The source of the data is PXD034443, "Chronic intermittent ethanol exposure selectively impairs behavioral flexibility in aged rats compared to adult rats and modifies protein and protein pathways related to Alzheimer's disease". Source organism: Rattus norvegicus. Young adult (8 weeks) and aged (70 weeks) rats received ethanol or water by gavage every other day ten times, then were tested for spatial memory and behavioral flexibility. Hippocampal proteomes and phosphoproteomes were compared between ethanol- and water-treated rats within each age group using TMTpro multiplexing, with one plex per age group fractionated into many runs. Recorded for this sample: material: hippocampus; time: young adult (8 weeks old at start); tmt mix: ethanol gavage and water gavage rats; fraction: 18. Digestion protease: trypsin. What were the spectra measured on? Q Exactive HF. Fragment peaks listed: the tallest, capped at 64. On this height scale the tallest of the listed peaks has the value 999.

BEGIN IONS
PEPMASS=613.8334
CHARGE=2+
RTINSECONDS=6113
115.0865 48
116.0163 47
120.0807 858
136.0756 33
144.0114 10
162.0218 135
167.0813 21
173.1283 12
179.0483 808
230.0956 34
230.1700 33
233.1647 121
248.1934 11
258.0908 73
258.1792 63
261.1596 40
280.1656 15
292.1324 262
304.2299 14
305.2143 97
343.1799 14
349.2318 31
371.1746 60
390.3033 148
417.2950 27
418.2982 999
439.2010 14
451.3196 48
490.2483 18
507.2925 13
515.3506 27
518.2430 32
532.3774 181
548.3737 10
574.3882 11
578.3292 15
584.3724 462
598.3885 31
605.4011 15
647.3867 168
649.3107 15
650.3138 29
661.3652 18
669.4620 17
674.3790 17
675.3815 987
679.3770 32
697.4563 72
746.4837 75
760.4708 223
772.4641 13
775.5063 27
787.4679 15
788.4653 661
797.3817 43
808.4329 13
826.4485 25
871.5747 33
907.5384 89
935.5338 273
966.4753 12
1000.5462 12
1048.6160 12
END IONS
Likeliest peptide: (tmtpro)-LPC(cam)IFIC(cam)
Posterior probability: 0.98
Modified residues: a TMTpro tag on the N-terminus, carbamidomethylation on C3 and carbamidomethylation on C7
Theoretical neutral mass: 1225.6524 Da
Precursor error: -0.1 ppm
Share of listed intensity explained: 77%
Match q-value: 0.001
Specificity: one end was not made by the enzyme
Residues the ladder does not order: none
Fragment annotation:
  120.08 F immonium
  179.05 y1+
  230.10 int. PC(cam)-CO
  233.16 int. IF-CO
  258.09 int. PC(cam)
  261.16 int. IF
  292.13 y2+
  305.21 whole tag
  371.17 int. PC(cam)I
  390.30 a1+
  418.30 b1+
  439.20 y3+
  515.35 b2+
  518.24 int. PC(cam)IF
  647.39 a3+
  675.38 b3+
  760.47 a4+
  788.47 b4+
  907.54 a5+
  935.53 b5+
  1048.62 b6+